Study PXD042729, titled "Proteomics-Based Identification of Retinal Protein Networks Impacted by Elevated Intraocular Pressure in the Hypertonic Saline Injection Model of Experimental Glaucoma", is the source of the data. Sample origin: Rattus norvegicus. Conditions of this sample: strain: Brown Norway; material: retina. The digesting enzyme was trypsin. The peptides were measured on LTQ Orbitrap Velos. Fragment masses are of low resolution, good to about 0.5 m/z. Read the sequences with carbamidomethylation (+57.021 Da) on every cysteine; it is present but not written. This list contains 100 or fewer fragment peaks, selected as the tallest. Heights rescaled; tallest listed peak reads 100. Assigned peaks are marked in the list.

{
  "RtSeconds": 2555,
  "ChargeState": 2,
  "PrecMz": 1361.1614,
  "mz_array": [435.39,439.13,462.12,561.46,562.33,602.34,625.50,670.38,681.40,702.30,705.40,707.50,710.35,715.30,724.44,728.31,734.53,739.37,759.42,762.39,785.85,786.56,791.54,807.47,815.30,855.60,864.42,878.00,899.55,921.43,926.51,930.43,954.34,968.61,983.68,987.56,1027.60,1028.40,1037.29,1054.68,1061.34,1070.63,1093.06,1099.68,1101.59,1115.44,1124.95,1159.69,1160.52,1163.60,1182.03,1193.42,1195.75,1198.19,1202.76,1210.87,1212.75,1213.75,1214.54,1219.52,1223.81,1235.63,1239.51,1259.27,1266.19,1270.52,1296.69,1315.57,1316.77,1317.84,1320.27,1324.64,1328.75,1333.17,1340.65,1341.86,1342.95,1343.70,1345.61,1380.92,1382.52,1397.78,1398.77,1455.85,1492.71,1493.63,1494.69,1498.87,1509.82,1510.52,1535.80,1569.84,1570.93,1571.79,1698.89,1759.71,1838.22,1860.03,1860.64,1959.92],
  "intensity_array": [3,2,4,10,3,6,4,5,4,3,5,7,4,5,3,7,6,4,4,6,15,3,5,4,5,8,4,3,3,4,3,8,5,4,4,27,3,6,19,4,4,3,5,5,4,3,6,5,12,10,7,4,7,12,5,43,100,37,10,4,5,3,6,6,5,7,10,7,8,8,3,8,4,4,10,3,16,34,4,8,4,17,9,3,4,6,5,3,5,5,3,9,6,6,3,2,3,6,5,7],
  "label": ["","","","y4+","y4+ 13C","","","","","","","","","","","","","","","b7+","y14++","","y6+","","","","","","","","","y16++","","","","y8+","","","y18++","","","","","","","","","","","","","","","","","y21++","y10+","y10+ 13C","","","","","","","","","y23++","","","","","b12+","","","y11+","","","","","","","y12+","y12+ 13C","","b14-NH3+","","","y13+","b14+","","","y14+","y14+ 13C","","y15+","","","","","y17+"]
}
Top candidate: EGDAFELTCEATGKPQPVMVTWVR (confidence 99%)
PTMs: only the fixed ones
Explained intensity: 46%
Residues whose order the peaks leave open: G2-D3, A4-E6, P15-Q16, P17-V18, M19-V20, T21-R24